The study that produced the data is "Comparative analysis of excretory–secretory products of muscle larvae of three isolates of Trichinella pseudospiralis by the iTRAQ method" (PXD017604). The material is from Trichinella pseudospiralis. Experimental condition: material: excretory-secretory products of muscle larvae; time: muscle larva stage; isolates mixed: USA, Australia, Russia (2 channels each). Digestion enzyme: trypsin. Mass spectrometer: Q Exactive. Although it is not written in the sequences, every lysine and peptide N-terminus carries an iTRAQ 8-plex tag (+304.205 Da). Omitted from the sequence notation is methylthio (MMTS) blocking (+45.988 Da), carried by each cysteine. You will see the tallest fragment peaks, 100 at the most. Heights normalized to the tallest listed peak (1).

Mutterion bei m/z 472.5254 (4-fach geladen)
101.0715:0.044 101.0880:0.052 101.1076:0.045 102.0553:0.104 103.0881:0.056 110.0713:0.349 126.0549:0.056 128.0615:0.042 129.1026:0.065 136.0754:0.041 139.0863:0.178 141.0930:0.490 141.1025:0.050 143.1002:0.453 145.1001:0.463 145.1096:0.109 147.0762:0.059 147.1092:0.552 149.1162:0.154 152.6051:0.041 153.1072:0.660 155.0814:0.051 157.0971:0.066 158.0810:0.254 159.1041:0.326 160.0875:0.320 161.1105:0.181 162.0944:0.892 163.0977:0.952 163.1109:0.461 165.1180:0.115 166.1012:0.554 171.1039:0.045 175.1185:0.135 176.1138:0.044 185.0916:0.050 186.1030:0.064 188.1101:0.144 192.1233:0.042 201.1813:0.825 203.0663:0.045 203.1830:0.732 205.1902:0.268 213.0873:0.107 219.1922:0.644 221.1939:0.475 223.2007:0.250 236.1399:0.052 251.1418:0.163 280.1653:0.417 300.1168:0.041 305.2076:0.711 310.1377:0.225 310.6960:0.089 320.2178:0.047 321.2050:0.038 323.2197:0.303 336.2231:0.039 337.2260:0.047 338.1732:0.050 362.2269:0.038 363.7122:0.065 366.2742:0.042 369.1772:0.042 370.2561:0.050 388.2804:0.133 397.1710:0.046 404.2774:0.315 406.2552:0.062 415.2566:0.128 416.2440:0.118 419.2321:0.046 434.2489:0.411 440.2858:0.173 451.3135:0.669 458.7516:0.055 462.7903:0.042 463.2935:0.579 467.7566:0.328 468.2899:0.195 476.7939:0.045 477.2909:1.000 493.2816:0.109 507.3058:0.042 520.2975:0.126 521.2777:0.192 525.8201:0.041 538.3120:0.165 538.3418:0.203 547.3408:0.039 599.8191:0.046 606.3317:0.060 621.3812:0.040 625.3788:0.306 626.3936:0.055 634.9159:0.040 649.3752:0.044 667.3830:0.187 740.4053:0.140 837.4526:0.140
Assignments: 477.2909 (b3^2); 305.2076 (intact tag); 451.3135 (y1); 434.2489 (b1); 467.7566 (y6^2); 625.3788 (y3); 538.3418 (y2); 468.2899 (b3-H2O^2); 521.2777 (b2); 837.4526 (y5); 740.4053 (y4); 493.2816 (a2); 102.0553 (imm(E)); 406.2552 (a1); 458.7516 (y6-H2O^2); 419.2321 (y5^2); 525.8201 (b4^2)
Sequence: ESKPPDSSK
Match confidence: 99%
Runners-up: -
Formula: C61[13C]21H139N20[15N]3O26
Intensity explained: 23%
Bond coverage: 8 of 8
Species: Bos taurus
Observed mass: 1886.072 Da